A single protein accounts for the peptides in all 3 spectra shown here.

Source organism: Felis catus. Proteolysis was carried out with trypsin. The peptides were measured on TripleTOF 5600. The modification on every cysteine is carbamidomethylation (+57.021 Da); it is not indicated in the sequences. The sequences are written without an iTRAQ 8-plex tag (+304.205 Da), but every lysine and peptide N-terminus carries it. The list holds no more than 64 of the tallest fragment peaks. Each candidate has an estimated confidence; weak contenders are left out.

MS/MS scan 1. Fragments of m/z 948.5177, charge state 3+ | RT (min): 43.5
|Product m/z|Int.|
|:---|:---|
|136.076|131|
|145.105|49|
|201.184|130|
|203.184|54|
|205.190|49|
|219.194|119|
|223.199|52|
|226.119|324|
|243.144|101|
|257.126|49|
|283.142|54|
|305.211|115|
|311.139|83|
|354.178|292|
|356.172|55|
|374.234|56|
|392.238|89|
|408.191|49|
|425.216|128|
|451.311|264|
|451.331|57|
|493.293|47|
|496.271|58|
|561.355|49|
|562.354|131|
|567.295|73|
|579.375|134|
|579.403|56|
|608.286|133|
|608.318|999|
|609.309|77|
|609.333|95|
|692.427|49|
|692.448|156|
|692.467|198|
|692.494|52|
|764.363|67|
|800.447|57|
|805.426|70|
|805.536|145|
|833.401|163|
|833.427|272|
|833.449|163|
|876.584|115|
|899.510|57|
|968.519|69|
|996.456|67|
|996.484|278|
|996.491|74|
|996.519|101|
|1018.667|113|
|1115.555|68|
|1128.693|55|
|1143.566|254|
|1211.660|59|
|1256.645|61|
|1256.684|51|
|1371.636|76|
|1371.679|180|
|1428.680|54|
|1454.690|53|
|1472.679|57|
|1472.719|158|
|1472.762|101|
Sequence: STDPQYFLDTPQQAAAILQK (confident)
Peak assignments: {"y(1) +K": 451.311, "y(2) +Q": 579.375, "y(3) +L": 692.467, "y(4) +I": 805.536, "y(5) +A": 876.584, "y(7) +AA": 1018.667, "b(1) +S": 392.238, "b(2) +T": 493.293, "b(3) +D": 608.318, "b(5) +PQ": 833.427, "b(6) +Y": 996.491, "b(7) +F": 1143.566, "b(8) +L": 1256.645, "b(9) +D": 1371.679, "b(10) +T": 1472.719, "y(2)-NH3": 562.354, "b(10)-H2O": 1454.690, "int. PQ": 226.119, "int. QQ": 257.126, "int. YF-CO": 283.142, "int. YF": 311.139, "int. PQQ": 354.178, "int. PQQA": 425.216, "int. PQYFLD": 764.363, "immonium Y": 136.076, "cleaved tag": 305.211}

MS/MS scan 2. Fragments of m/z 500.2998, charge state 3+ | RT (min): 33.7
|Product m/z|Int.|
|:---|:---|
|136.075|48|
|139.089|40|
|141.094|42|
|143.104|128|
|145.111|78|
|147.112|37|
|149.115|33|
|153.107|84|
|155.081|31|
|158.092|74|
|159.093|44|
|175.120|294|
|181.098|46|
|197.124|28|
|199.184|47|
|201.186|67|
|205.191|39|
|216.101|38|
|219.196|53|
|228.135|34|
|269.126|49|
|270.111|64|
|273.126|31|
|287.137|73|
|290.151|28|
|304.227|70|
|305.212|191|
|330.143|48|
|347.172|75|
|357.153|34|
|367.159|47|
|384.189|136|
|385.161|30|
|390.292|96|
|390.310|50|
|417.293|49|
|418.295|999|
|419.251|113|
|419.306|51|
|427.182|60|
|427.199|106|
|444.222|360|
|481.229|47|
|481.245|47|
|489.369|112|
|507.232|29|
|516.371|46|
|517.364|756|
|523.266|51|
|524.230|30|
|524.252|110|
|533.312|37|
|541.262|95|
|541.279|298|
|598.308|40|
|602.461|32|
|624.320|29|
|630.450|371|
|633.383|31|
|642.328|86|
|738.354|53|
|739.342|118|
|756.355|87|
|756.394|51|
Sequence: LVLINTPPGDR (confident)
Peak assignments: {"y(1) +R": 175.120, "y(2) +D": 290.151, "y(3) +G": 347.172, "y(4) +P": 444.222, "y(5) +P": 541.279, "y(6) +T": 642.328, "y(7) +N": 756.355, "b(1) +L": 418.295, "b(2) +V": 517.364, "b(3) +L": 630.450, "y(1)-NH3": 158.092, "y(3)-NH3": 330.143, "y(4)-NH3": 427.199, "y(5)-H2O": 523.266, "y(5)-NH3": 524.252, "y(6)-H2O": 624.320, "y(7)-H2O": 738.354, "y(7)-NH3": 739.342, "a(2)": 489.369, "a(3)": 602.461, "int. PG": 155.081, "int. NT": 216.101, "int. IN": 228.135, "int. PGD": 270.111, "cleaved tag": 305.212}

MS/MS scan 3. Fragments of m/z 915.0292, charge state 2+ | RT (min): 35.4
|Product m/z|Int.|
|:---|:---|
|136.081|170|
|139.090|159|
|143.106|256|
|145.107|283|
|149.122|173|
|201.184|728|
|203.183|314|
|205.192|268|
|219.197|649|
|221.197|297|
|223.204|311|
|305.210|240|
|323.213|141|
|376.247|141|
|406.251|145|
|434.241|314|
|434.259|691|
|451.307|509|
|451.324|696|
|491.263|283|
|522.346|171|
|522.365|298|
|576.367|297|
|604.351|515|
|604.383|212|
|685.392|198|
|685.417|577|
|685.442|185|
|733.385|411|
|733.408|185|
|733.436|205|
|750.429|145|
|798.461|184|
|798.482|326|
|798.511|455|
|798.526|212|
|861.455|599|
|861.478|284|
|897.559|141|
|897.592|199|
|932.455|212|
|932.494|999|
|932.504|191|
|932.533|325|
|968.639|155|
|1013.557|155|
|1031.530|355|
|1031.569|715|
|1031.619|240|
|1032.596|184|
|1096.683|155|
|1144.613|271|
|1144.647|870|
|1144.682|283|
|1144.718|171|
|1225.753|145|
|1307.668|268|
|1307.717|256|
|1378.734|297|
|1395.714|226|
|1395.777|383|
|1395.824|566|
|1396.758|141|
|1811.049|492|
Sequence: EGLEQAVLYAK (confident)
Peak assignments: {"y(1) +K": 451.324, "y(2) +A": 522.346, "y(3) +Y": 685.417, "y(4) +L": 798.511, "y(5) +V": 897.559, "y(7) +QA": 1096.683, "y(10) +GLE": 1395.824, "b(1) +E": 434.259, "b(3) +GL": 604.351, "b(4) +E": 733.408, "b(5) +Q": 861.455, "b(6) +A": 932.504, "b(7) +V": 1031.569, "b(8) +L": 1144.647, "b(9) +Y": 1307.717, "b(10) +A": 1378.734, "b(7)-H2O": 1013.557, "a(3)": 576.367}

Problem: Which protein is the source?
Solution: Hydroxypyruvate isomerase (putative) (HYI, A0ABI8AF89).

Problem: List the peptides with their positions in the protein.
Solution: LVLINTPPGDR (59-69), EGLEQAVLYAK (88-98), STDPQYFLDTPQQAAAILQK (242-261).

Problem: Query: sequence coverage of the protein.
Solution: Coverage: 42 of 363 residues, 12%.